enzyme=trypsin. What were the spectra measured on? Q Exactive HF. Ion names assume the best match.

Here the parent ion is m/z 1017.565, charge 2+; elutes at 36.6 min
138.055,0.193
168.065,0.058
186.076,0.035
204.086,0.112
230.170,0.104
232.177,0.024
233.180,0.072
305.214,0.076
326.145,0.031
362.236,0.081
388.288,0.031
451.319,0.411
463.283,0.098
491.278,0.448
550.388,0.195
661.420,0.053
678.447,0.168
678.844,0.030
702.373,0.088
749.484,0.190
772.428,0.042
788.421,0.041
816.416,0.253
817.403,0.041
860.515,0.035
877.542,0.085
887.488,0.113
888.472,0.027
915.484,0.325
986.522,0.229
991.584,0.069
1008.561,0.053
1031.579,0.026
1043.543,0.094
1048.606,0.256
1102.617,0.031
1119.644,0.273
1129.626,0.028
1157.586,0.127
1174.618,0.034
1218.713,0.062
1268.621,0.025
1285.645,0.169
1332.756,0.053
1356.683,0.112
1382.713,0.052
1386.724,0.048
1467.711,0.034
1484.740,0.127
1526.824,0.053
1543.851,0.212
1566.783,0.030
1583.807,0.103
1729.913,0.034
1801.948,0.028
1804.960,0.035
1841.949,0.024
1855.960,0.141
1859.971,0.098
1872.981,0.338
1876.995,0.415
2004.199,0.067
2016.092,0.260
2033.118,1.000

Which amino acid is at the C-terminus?
Lysine (K).

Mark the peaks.
451.319 y1; 550.388 y2; 678.447 y3; 749.484 y4; 877.542 y5; 991.584 y6; 1048.606 y7; 1119.644 y8; 1218.713 y9; 1332.756 y10; 1543.851 y12; 772.428 y12^2; 362.236 b1; 491.278 b2; 702.373 b4; 816.416 b5; 915.484 b6; 986.522 b7; 1043.543 b8; 1157.586 b9; 1285.645 b10; 1356.683 b11; 1484.740 b12; 1583.807 b13; 661.420 y3-17; 860.515 y5-17; 1031.579 y7-17; 1102.617 y8-17; 1526.824 y12-17; 1268.621 b10-17; 1467.711 b12-17; 1566.783 b13-17; 463.283 a2; 788.421 a5; 887.488 a6; 1008.561 parent-18^2; 326.145 internal PNN; 305.214 whole tag

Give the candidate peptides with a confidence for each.
  [TMTpro]-GEPNNVAGNQAQVK[TMTpro] | 0.99

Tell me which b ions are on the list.
b1, b2, b4, b5, b6, b7, b8, b9, b10, b11, b12 and b13.

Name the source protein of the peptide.
Peptidyl-prolyl cis-trans isomerase FKBP4 (Fkbp4, Q9QVC8), residues 442 to 455.